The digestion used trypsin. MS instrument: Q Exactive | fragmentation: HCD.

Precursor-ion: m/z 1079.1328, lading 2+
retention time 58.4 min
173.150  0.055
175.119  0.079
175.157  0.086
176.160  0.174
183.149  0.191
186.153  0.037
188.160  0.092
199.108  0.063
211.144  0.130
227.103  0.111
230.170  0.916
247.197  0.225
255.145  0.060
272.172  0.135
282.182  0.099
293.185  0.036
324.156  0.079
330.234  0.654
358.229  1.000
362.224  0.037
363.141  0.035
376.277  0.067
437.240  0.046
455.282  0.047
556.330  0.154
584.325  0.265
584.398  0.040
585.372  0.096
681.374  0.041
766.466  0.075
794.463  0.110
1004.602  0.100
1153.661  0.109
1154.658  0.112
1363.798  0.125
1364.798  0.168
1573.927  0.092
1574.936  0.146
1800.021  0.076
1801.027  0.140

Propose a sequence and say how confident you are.
  [+229.1629]-QPEPLPLPLAASETLVPR	99%

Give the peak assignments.
175.12 y1; 183.15 int PL-CO; 199.11 int PE-CO; 211.14 int PL; 227.10 int PE; 230.17 whole tag; 255.15 y2-NH3; 272.17 y2; 282.18 int PLA; 324.16 int PEP; 330.23 a1; 358.23 b1; 437.24 int PEPL; 455.28 b2; 556.33 a3; 584.33 b3; 585.37 y5; 681.37 b4; 766.47 a5; 794.46 b5; 1004.60 b7; 1153.66 y11; 1154.66 y11 iso1; 1363.80 y13; 1364.80 y13 iso1; 1573.93 y15; 1574.94 y15 iso1; 1800.02 y17; 1801.03 y17 iso1

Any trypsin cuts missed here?
There are none.

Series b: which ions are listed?
b1, b2, b3, b4, b5 and b7.

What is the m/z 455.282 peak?
For m/z 455.282, the assignment is b2: the first 2 residues (QP), charge 1+.

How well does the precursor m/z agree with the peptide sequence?
The calculated value is m/z 1079.1277, and the resulting error is +4.8 ppm.